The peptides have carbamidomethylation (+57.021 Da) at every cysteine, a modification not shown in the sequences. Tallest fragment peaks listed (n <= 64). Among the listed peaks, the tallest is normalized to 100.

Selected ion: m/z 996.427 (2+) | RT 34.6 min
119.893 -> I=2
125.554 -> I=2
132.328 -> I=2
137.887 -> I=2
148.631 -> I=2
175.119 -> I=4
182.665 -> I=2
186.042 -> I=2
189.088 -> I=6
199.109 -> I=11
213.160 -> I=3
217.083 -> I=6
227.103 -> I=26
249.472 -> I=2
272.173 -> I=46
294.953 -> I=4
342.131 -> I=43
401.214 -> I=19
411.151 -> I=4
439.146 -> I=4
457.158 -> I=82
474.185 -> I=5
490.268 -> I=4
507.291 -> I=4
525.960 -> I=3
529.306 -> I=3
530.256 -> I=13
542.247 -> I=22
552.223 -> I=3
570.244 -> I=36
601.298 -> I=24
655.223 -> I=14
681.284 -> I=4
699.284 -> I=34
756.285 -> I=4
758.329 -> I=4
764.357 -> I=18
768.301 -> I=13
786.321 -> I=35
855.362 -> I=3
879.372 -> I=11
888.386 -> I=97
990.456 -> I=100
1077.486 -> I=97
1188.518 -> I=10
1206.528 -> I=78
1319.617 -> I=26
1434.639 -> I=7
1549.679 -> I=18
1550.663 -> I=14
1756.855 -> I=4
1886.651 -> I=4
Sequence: SEPEDDIESPEYAEEPR
Posterior probability: 0.99
Other candidates: n/a
Formula: C83H122N20O37
Monoisotopic mass: 1990.8280 Da
Cleavages seen: 13 of 16
Measured neutral mass: 1990.839 Da
Fragment assignments:
990.456  y(8)
888.386  y(15)++
1077.486  y(9)
457.158  int(PEDD)
1206.528  y(10)
272.173  y(2)
342.131  int(PED)
570.244  int(PEDDI)
786.321  b(7)
699.284  int(PEDDIE)
227.103  int(EP)
1319.617  y(11)
601.298  y(5)
401.214  y(3)
764.357  y(6)
1549.679  y(13)
655.223  b(6)-H2O
768.301  b(7)-H2O
530.256  y(4)
879.372  y(15)-H2O++
199.109  int(EP-CO)
1188.518  y(10)-H2O
1434.639  y(12)
217.083  b(2)
189.088  a(2)
175.119  y(1)

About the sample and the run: The analysed material came from Homo sapiens. Proteins were proteolysed with trypsin. The spectra were recorded with HCD fragmentation.